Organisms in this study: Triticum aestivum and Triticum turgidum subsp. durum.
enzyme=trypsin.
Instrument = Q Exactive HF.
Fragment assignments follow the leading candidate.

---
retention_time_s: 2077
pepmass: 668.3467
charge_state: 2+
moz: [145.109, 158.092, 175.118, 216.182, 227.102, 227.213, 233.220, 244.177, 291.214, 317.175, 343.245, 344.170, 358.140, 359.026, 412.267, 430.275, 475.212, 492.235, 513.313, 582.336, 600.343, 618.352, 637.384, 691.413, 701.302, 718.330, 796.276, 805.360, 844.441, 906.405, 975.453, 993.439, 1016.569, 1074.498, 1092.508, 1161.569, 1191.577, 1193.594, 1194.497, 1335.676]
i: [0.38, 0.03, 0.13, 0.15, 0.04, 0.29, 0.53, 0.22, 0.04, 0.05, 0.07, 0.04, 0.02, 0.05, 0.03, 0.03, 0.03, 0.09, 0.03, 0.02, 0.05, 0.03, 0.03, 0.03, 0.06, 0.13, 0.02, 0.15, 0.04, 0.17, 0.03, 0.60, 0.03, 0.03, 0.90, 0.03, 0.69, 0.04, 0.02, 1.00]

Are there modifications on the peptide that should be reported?
Yes, report an iTRAQ 4-plex tag on the N-terminus.

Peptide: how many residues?
10 residues in total.

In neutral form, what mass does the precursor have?
By the relation M = (m/z − 1.00728) × 2, M is 1334.679 Da.

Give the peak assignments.
175.118 y1; 492.235 y3; 718.330 y5; 805.360 y6; 906.405 y7; 993.439 y8; 1092.508 y9; 244.177 b1; 343.245 b2; 430.275 b3; 618.352 b5; 844.441 b7; 1161.569 b9; 158.092 y1-NH3; 344.170 y2-NH3; 475.212 y3-NH3; 701.302 y5-NH3; 1074.498 y9-H2O; 412.267 b3-H2O; 513.313 b4-H2O; 600.343 b5-H2O; 216.182 a1; 1335.676 p; 227.102 int. PE; 358.140 int. PEM; 145.109 whole tag

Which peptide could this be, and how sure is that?
* [iTRAQ4plex]-VVSTSPEMWR - very high, 99%

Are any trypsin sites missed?
Zero.

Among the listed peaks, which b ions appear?
b1, b2, b3, b5, b7 and b9.

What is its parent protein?
Bowman-Birk serine protease inhibitors family domain-containing protein (TRITD_1Av1G167570, A0A9R0QE56, Triticum turgidum), residues 61 to 70; it is shared, with other genes numbering 2.

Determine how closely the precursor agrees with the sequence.
Error +1.0 ppm vs. calculated m/z 668.3460.